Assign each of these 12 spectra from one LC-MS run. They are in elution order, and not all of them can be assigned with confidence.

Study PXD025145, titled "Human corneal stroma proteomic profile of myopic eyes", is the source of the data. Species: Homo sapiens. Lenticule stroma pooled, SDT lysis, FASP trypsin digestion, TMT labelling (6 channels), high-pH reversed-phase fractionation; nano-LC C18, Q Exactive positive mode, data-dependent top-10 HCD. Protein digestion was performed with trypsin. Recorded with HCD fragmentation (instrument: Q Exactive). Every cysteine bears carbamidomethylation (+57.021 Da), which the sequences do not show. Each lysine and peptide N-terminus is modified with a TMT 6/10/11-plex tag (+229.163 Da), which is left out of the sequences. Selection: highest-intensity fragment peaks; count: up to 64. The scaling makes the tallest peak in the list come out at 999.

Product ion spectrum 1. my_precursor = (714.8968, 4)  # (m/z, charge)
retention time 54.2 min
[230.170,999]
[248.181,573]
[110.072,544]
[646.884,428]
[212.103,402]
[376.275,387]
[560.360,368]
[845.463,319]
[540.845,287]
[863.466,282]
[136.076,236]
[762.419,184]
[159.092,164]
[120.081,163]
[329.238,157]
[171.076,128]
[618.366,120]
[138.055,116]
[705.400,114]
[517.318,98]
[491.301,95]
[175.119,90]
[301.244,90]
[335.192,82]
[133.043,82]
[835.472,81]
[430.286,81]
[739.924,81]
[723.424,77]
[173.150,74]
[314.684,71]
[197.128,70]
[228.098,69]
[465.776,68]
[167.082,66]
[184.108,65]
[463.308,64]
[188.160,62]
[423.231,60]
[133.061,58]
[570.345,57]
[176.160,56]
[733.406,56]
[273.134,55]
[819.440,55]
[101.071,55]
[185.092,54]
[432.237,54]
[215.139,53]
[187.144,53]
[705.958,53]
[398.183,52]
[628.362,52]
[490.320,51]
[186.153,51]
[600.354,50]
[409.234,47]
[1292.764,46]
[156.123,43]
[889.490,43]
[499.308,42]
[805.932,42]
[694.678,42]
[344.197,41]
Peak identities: {"376.275": "y1", "463.308": "y2", "560.360": "y3", "723.424": "y4", "540.845": "y5^2", "1292.764": "y7", "646.884": "y7^2", "739.924": "y8^2", "329.238": "b1", "430.286": "b2", "517.318": "b3", "618.366": "b4", "705.400": "b5", "762.419": "b6", "863.466": "b7", "499.308": "b3-H2O", "600.354": "b4-H2O", "301.244": "a1", "835.472": "a7", "167.082": "internal-SP-H2O", "184.108": "internal-PN-CO", "185.092": "internal-SP", "187.144": "internal-TI-CO", "197.128": "internal-TI-H2O", "212.103": "internal-PN", "215.139": "internal-TI", "398.183": "internal-PNW", "570.345": "internal-PDK", "733.406": "internal-PDKY", "136.076": "imm(Y)", "159.092": "imm(W)", "230.170": "intact tag"}
Putative peptide: VTSTSGTITSPNWPDKYPSK at M+3
Certainty: probable
Alternative assignments: VTSTSGTITSPN[+0.9840]WPDKYPSK at M+2, outside chance

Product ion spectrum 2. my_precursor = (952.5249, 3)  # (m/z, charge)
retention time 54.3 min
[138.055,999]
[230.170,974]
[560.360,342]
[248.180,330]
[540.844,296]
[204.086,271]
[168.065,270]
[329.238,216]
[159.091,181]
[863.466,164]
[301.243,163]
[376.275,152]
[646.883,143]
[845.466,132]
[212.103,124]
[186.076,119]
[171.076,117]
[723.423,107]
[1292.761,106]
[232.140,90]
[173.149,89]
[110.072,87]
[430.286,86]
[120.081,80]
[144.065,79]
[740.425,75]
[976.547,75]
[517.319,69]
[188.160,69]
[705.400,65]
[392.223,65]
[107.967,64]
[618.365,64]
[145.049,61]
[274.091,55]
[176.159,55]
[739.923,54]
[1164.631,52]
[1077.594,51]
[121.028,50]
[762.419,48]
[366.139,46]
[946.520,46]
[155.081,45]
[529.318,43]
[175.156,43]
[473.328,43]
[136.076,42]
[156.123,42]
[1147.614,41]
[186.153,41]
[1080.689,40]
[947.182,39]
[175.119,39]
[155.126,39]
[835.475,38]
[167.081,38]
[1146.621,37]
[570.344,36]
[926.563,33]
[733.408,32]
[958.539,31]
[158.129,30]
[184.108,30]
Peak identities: {"376.275": "y1", "560.360": "y3", "723.423": "y4", "1080.689": "y5", "540.844": "y5^2", "1292.761": "y7", "646.883": "y7^2", "739.923": "y8^2", "845.466": "y10^2", "329.238": "b1", "430.286": "b2", "517.319": "b3", "618.365": "b4", "705.400": "b5", "762.419": "b6", "863.466": "b7", "976.547": "b8", "1077.594": "b9", "1164.631": "b10", "1147.614": "b17^2", "958.539": "b8-H2O", "1146.621": "b10-H2O", "301.243": "a1", "835.475": "a7", "570.344": "internal-PDK", "733.408": "internal-PDKY", "136.076": "imm(Y)", "159.091": "imm(W)", "230.170": "intact tag", "740.425": "y8^2 13C"}
Putative peptide: VTSTSGTITSPNWPDKYPSK at M+2
Certainty: probable
Alternative assignments: n/a

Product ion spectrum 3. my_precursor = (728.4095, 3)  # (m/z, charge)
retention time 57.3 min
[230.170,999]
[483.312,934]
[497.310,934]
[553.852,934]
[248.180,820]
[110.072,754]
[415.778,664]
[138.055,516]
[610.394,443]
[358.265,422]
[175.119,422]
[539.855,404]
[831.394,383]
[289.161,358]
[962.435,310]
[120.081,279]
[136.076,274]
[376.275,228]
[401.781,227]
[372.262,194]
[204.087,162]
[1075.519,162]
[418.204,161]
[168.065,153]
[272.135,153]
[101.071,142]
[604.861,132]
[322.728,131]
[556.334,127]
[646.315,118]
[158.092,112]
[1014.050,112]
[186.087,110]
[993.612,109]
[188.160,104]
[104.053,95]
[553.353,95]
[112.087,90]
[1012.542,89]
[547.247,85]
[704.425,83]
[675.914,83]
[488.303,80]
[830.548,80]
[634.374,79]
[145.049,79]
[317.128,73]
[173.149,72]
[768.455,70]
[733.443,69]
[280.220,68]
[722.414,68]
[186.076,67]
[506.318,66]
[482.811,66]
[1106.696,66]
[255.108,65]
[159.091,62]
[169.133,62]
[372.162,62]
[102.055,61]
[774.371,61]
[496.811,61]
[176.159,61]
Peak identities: {"175.119": "y1", "289.161": "y2", "418.204": "y3", "547.247": "y4", "646.315": "y5", "774.371": "y6", "831.394": "y7", "962.435": "y8", "1075.519": "y9", "322.728": "b2^2", "372.262": "b3^2", "830.548": "b4", "415.778": "b4^2", "993.612": "b5", "497.310": "b5^2", "1106.696": "b6", "553.852": "b6^2", "610.394": "b7^2", "675.914": "b8^2", "704.425": "b9^2", "768.455": "b10^2", "158.092": "y1-NH3", "272.135": "y2-NH3", "488.303": "b5-H2O^2", "186.087": "internal-GQ", "317.128": "internal-MGQ", "101.071": "imm(Q)", "102.055": "imm(E)", "104.053": "imm(M)", "112.087": "imm(R-NH3)", "136.076": "imm(Y)", "230.170": "intact tag"}
Putative peptide: KGVSYLLMGQVEENR at M+2
Certainty: secure
Alternative assignments: n/a

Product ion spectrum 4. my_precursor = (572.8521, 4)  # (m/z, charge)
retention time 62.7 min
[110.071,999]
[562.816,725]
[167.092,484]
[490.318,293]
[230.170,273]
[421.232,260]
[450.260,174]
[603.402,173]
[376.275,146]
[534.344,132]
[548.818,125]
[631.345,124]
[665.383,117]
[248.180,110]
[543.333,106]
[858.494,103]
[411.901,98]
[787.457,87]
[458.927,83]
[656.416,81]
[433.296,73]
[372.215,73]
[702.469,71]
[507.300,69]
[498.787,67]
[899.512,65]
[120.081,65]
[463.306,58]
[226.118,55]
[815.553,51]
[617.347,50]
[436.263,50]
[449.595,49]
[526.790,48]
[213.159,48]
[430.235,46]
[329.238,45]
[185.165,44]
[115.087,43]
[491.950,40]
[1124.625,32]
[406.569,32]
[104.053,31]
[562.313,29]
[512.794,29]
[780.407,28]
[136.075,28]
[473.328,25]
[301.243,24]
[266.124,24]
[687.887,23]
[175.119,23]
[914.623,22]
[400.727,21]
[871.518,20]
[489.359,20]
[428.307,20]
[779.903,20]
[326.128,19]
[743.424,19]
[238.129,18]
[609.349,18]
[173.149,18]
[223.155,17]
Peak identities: {"376.275": "y1", "433.296": "y2", "490.318": "y3", "603.402": "y4", "702.469": "y5", "815.553": "y6", "914.623": "y7", "743.424": "b4", "372.215": "b4^2", "400.727": "b5^2", "899.512": "b6", "450.260": "b6^2", "498.787": "b7^2", "1124.625": "b8", "562.816": "b8^2", "631.345": "b9^2", "421.232": "b9^3", "687.887": "b10^2", "458.927": "b10^3", "491.950": "b11^3", "871.518": "a6", "185.165": "internal-LV-CO", "213.159": "internal-LV", "226.118": "internal-PQ", "238.129": "internal-QH-CO", "266.124": "internal-QH", "110.071": "imm(H)", "230.170": "intact tag"}
Putative peptide: RIEDGVPQHLVLVLGGK
Certainty: secure
Alternative assignments: n/a

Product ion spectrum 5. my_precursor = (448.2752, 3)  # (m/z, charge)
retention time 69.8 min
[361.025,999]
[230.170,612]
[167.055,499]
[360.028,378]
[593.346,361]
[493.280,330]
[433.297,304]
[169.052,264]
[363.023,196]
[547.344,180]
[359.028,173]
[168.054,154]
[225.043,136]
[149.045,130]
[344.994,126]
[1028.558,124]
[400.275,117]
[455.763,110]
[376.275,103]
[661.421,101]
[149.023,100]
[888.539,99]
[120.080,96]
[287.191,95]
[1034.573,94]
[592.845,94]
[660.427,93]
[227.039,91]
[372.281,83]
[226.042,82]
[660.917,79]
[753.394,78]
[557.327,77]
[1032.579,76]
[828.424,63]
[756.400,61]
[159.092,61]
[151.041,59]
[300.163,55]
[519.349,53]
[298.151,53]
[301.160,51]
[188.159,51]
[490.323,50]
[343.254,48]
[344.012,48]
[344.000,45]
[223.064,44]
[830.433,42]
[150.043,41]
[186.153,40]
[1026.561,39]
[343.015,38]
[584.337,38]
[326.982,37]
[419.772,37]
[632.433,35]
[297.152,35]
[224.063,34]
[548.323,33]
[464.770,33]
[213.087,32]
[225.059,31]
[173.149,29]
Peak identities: {"376.275": "y1", "433.297": "y2", "287.191": "b1", "400.275": "b2", "547.344": "b3", "660.427": "b4", "372.281": "a2", "519.349": "a3", "632.433": "a4", "120.080": "imm(F)", "230.170": "intact tag"}
Putative peptide: GLFIIDGK with a sodium ion in place of a proton (+21.982 Da) (unlocalised)
Certainty: uncertain
Alternative assignments: n/a

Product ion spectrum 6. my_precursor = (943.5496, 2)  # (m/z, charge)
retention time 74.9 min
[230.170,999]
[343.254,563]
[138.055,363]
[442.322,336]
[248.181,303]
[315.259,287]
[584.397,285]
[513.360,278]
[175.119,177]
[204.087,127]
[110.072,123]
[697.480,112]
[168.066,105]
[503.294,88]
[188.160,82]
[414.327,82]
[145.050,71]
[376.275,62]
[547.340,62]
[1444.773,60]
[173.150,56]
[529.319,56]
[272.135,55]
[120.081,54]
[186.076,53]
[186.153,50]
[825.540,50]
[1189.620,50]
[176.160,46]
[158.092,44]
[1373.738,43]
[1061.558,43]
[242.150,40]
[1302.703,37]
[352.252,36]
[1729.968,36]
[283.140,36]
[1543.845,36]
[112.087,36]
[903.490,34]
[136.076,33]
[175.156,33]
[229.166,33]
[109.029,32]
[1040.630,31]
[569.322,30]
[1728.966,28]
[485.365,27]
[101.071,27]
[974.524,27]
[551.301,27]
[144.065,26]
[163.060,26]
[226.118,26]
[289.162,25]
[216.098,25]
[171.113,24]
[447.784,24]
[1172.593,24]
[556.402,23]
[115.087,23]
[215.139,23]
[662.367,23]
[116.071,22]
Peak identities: {"175.119": "y1", "289.162": "y2", "503.294": "y4", "903.490": "y8", "974.524": "y9", "1061.558": "y10", "1189.620": "y11", "1302.703": "y12", "1373.738": "y13", "1444.773": "y14", "1543.845": "y15", "343.254": "b1", "442.322": "b2", "513.360": "b3", "584.397": "b4", "697.480": "b5", "825.540": "b6", "1040.630": "b9", "158.092": "y1-NH3", "272.135": "y2-NH3", "1172.593": "y11-NH3", "315.259": "a1", "414.327": "a2", "485.365": "a3", "556.402": "a4", "171.113": "internal-VA", "215.139": "internal-LT", "216.098": "internal-QS", "242.150": "internal-IQ", "101.071": "imm(Q)", "112.087": "imm(R-NH3)", "230.170": "intact tag"}
Putative peptide: LVAAIQSAGLTETLNR
Certainty: secure
Alternative assignments: n/a

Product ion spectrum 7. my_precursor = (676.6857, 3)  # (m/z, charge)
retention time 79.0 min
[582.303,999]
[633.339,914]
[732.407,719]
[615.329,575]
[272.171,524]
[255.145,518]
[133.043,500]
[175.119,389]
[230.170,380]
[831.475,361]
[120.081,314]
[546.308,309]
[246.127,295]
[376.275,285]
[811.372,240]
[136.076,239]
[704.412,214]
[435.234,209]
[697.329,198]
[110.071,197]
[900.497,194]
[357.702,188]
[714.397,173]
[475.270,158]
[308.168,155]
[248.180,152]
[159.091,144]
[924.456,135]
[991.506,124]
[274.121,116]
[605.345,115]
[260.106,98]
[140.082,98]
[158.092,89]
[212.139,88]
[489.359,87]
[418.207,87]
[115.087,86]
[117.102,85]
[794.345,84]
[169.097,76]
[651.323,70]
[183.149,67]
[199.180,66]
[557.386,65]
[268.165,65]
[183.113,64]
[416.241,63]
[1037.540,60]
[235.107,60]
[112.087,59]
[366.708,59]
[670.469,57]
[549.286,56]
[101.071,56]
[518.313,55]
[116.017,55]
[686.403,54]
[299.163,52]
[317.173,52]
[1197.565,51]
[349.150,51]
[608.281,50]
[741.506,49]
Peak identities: {"175.119": "y1", "272.171": "y2", "435.234": "y3", "582.303": "y4", "697.329": "y5", "811.372": "y6", "924.456": "y7", "1037.540": "y8", "1197.565": "y9", "475.270": "b3", "546.308": "b4", "633.339": "b5", "732.407": "b6", "831.475": "b7", "991.506": "b8", "158.092": "y1-NH3", "255.145": "y2-NH3", "418.207": "y3-NH3", "794.345": "y6-NH3", "615.329": "b5-H2O", "714.397": "b6-H2O", "518.313": "a4", "605.345": "a5", "704.412": "a6", "246.127": "internal-CL-CO", "260.106": "internal-VC", "274.121": "internal-CL", "112.087": "imm(R-NH3)", "120.081": "imm(F)", "133.043": "imm(C(cam))", "136.076": "imm(Y)", "230.170": "intact tag"}
Putative peptide: SGTASVVCLLNN[+0.9840]FYPR
Certainty: secure
Alternative assignments: n/a

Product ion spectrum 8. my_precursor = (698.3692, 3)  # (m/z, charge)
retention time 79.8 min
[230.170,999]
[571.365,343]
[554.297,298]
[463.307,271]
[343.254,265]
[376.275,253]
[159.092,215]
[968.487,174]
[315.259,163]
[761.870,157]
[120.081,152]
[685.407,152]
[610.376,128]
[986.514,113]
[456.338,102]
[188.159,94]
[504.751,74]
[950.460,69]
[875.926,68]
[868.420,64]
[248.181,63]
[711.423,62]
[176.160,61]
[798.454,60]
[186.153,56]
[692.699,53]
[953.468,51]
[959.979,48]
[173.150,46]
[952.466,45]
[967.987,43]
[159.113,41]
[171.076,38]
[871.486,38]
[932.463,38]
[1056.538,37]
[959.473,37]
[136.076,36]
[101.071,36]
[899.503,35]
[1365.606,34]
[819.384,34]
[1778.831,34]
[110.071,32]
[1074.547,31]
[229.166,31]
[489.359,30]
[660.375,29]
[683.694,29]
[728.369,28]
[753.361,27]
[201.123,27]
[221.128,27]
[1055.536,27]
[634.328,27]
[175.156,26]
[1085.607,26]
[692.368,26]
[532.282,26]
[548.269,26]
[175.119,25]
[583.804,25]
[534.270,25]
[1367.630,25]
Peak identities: {"376.275": "y1", "463.307": "y2", "610.376": "y3", "711.423": "y4", "798.454": "y5", "899.503": "y6", "1085.607": "y8", "761.870": "y11^2", "819.384": "y12^2", "875.926": "y13^2", "343.254": "b1", "456.338": "b2", "571.365": "b3", "685.407": "b4", "871.486": "b5", "753.361": "y11-NH3^2", "315.259": "a1", "692.368": "precursor-H2O^3", "692.699": "precursor-NH3^3", "201.123": "internal-VT", "120.081": "imm(F)", "159.092": "imm(W)", "230.170": "intact tag"}
Putative peptide: LLDNWDSVTSTFSK with a sodium ion in place of a proton (+21.982 Da); the site is not settled
Certainty: probable
Alternative assignments: n/a

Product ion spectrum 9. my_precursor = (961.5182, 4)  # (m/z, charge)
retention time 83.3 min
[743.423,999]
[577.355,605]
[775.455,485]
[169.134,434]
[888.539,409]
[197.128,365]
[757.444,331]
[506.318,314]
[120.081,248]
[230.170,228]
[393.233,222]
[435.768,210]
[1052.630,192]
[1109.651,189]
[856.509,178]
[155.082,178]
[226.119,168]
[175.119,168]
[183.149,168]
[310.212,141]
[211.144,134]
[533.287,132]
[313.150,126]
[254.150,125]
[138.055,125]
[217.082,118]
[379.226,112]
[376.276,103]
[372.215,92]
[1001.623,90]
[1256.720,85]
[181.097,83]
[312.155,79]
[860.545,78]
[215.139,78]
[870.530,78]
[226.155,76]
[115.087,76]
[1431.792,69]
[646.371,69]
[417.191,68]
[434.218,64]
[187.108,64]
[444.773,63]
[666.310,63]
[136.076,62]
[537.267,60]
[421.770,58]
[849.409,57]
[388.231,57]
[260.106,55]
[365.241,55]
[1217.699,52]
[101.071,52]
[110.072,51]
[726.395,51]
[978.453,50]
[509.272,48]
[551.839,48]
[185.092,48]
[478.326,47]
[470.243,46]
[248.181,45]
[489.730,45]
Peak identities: {"175.119": "y1", "434.218": "y3", "533.287": "y4", "646.371": "y5", "743.423": "y6", "372.215": "y6^2", "856.509": "y7", "1052.630": "y9", "1109.651": "y10", "1256.720": "y11", "393.233": "b1", "506.318": "b2", "577.355": "b3", "775.455": "b5", "888.539": "b6", "1001.623": "b7", "1217.699": "b9", "1431.792": "b11", "417.191": "y3-NH3", "726.395": "y6-NH3", "757.444": "b5-H2O", "870.530": "b6-H2O", "365.241": "a1", "478.326": "a2", "860.545": "a6", "155.082": "internal-GP", "169.134": "internal-PV-CO", "183.149": "internal-LP-CO", "185.092": "internal-SP", "197.128": "internal-PV", "211.144": "internal-LP", "215.139": "internal-TI", "217.082": "internal-TD", "226.119": "internal-PQ", "254.150": "internal-GPV", "260.106": "internal-VC", "310.212": "internal-PVL", "312.155": "internal-VDP", "313.150": "internal-PQS", "470.243": "internal-PIVC", "509.272": "internal-PQSPV", "101.071": "imm(Q)", "120.081": "imm(F)", "136.076": "imm(Y)", "230.170": "intact tag"}
Putative peptide: YIAPTILTDVDPQSPVM[+15.9949]QEEIFGPVLPIVCVR at M+1
Certainty: uncertain
Alternative assignments: YIAPTILTDVDP[+15.9949]QSPVMQEEIFGPVLPIVCVR at M+1, outside chance; YIAPTILTDVDPQSP[+15.9949]VMQEEIFGPVLPIVCVR at M+1, outside chance

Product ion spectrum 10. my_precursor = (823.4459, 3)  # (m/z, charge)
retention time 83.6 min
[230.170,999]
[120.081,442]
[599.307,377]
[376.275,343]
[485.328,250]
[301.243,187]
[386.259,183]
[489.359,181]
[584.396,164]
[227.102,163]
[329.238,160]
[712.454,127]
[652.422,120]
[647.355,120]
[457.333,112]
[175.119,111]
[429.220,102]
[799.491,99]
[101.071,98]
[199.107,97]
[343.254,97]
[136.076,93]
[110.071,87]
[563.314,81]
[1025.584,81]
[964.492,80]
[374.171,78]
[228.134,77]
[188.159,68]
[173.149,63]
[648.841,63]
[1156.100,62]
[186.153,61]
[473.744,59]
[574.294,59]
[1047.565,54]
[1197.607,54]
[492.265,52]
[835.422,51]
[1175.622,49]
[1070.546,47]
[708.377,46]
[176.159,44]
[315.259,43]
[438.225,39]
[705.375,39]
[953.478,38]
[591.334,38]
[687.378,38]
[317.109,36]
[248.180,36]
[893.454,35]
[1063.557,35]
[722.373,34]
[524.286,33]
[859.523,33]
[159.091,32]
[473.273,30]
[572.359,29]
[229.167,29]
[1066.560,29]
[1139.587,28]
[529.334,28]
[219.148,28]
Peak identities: -
Putative peptide: no peptide assigned

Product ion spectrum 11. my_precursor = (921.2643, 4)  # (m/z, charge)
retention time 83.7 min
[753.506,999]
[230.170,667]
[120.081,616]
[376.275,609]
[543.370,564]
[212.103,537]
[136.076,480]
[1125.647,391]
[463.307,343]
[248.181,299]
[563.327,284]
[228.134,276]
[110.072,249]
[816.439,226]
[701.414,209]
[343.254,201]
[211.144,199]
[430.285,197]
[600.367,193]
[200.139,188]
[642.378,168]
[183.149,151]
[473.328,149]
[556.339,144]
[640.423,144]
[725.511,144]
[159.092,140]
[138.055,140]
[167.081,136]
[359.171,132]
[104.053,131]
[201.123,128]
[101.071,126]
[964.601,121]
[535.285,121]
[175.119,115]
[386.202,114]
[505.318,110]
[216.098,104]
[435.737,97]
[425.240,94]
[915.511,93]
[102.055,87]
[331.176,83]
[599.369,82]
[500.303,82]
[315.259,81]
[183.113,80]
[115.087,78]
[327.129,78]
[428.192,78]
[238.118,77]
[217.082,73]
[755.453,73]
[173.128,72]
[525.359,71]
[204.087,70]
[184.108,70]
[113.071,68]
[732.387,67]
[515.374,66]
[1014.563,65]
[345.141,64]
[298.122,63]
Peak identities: {"376.275": "y1", "463.307": "y2", "600.367": "y3", "701.414": "y4", "816.439": "y5", "915.511": "y6", "1125.647": "y8", "563.327": "y8^2", "343.254": "b1", "430.285": "b2", "543.370": "b3", "640.423": "b4", "753.506": "b5", "964.601": "b7", "525.359": "b3-H2O", "315.259": "a1", "515.374": "a3", "725.511": "a5", "173.128": "internal-SL-CO", "183.113": "internal-SL-H2O", "183.149": "internal-LP-CO", "184.108": "internal-PN-CO", "200.139": "internal-LN-CO", "201.123": "internal-SL", "211.144": "internal-LP", "212.103": "internal-PN", "217.082": "internal-TN[+0.9840]", "228.134": "internal-LN", "359.171": "internal-PNF", "425.240": "internal-PLVD", "102.055": "imm(E)", "110.072": "imm(H)", "120.081": "imm(F)", "230.170": "intact tag"}
Putative peptide: ISLPLPNFSSLNLRETN[+0.9840]LDSLPLVDTHSK at M+2
Certainty: uncertain
Alternative assignments: ISLPLPNFSSLN[+0.9840]LRETNLDSLPLVDTHSK at M+2, uncertain

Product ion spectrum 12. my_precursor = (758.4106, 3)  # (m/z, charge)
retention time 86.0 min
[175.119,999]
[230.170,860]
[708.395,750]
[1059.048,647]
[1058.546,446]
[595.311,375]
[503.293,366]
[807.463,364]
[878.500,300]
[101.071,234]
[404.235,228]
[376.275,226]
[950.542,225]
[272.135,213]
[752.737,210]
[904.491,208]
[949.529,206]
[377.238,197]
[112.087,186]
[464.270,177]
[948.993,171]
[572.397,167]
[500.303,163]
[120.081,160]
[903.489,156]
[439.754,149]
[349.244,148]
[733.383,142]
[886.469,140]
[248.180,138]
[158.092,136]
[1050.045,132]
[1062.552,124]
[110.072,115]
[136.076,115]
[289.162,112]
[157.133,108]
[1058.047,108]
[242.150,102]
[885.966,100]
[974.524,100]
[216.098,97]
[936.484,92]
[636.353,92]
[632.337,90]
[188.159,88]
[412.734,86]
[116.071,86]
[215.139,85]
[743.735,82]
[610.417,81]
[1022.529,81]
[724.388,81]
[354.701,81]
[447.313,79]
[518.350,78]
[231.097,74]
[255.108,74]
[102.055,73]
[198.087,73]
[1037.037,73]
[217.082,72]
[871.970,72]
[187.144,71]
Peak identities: -
Putative peptide: no confident match